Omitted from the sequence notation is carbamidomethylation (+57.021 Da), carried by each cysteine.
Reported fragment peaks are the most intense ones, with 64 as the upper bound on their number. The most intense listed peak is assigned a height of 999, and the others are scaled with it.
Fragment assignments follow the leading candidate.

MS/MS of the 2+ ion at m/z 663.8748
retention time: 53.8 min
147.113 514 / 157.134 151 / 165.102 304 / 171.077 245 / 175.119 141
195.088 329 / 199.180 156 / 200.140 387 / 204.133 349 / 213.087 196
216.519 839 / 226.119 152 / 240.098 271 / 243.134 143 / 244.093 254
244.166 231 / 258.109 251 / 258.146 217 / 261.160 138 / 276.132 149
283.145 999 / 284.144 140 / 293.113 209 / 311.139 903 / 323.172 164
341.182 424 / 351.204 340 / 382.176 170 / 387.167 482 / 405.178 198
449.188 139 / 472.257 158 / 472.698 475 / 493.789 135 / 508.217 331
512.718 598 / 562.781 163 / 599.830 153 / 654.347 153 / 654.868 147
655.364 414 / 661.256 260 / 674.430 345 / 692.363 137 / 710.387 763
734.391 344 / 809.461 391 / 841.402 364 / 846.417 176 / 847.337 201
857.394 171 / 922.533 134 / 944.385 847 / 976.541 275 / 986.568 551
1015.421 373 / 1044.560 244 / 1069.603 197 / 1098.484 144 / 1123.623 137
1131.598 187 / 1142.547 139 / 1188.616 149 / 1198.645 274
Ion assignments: 147.11 is y(1) +K; 204.13 is y(2) +G; 351.20 is y(3) +F; 674.43 is y(6) +PLL; 986.57 is y(9) +PSQ; 493.79 is y(9)(2+); 1198.65 is y(11) +PD; 599.83 is y(11)(2+); 341.18 is b(3) +KPD; 976.54 is b(9); 1123.62 is b(10) +F; 323.17 is b(3)-H2O; 654.87 is precursor-H2O(2+); 655.36 is precursor-NH3(2+)
Top hit: KPDPSQPLLFGK (prob. 0.99)
Mods: none
Monoisotopic mass: 1325.7343 Da
Precursor error: +0.5 ppm
Explained intensity: 22%
Backbone bonds with an ion: 6 of 11
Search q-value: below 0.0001
Source protein: Branched-chain-amino-acid aminotransferase, mitochondrial (BCAT2, Q5EA40)
Protein positions: 48-59
Taxon: Bos taurus
Measured neutral mass: 1325.735 Da
Order not shown by the fragments: P2-D3, P4-Q6, P7-L9

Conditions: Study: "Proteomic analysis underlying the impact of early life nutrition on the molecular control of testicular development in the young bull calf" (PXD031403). Organism: Bos taurus. Holstein bull calves were fed a high or moderate plane of nutrition for the first 12 weeks of life. Testes parenchyma proteomes were compared to see how early life nutrition affects testicular development. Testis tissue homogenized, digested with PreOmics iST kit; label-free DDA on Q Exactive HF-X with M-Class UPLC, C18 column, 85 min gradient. Conditions of this sample: material: testes parenchyma. Proteolysis: trypsin. Fragmentation mode: HCD.